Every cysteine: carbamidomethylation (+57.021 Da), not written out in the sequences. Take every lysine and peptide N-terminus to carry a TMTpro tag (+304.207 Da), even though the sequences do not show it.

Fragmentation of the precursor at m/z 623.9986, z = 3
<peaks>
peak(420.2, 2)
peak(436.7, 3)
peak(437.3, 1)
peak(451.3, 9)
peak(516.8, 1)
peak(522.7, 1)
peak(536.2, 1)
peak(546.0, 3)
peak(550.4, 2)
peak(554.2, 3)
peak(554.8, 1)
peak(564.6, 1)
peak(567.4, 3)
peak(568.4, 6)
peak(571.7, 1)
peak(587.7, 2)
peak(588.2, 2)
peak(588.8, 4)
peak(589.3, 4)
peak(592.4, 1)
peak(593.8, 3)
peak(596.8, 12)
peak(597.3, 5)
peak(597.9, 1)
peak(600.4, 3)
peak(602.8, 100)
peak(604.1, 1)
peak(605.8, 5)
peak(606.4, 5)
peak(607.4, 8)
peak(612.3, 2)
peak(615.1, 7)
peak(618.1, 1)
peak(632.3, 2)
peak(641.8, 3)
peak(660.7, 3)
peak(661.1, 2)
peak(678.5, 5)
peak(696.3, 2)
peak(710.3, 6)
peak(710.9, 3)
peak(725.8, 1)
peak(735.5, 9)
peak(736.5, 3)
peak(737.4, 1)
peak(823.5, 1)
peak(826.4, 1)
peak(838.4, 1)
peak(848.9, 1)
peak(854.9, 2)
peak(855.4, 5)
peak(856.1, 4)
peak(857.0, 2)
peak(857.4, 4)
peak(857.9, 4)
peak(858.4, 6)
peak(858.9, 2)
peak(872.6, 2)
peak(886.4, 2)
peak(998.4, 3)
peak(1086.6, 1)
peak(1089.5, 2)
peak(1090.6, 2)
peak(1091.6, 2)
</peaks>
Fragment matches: y1 (451.3); y2 (550.4); y3 (607.4); y4 (678.5); y5 (735.5); y6^2 (436.7); y9^2 (602.8); b6 (998.4); b7^2 (568.4); b8^2 (596.8); b9^2 (632.3); b11^2 (710.3); y5 13C (736.5)
Potential peptides:
1. DM(ox)VATCHGAGVK (99%)
Formula: C66[13C]14H134N18[15N]4O24S2 | Theoretical neutral mass: 1868.9734 Da | Mass error: +0.3 ppm | Matched intensity: 57% | Bonds covered: 7 of 11 | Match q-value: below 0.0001 | Protein: Alpha-amylase (KY5_2222, A0A291Q620) | Position in protein: 116-127 | Organism: Streptomyces formicae | Observed mass: 1868.974 Da | Order taken from the database: D1-V3, A4-C6

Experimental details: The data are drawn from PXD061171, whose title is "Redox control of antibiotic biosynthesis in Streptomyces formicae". In terms of species, the sample is from Streptomyces formicae. Experimental condition: material: whole-cell biomass; medium: SFM agar; time: 5 days growth. Digestion of the proteins employed trypsin. Recorded with CID fragmentation (instrument: Orbitrap Eclipse). Expect fragment mass errors of up to 0.5 m/z.